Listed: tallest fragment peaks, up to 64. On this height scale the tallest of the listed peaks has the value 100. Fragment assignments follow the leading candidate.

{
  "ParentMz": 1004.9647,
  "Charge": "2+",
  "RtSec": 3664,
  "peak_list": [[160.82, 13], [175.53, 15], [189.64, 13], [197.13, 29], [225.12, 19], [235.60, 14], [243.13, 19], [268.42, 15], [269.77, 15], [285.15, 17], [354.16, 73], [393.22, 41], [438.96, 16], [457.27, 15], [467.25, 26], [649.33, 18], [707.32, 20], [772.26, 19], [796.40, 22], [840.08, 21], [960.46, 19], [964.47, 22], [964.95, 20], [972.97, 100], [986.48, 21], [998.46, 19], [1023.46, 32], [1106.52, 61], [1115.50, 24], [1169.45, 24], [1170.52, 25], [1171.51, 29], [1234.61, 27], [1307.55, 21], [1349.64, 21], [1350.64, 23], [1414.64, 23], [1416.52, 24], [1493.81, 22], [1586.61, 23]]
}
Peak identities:
197.13 → a2
225.12 → b2
354.16 → b3
393.22 → y3
457.27 → y4-CH4SO
467.25 → b4
649.33 → y6
707.32 → y12^2
972.97 → precursor-CH4SO^2
986.48 → b8
1023.46 → y9
1106.52 → y10-CH4SO
1115.50 → b9
1170.52 → y10
1171.51 → y10 M+1
1234.61 → y11-CH4SO
1349.64 → y12-CH4SO
1350.64 → y12-CH4SO M+1
Proposed peptide: [Glu->pyro-Glu]-EIELEDKFENMGAQM[Oxidation]VK (confidence 0.70)
Observed mass: 2007.915 Da

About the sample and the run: Proteins were subjected to digestion with trypsin. Acquisition: HCD on Orbitrap Fusion Lumos.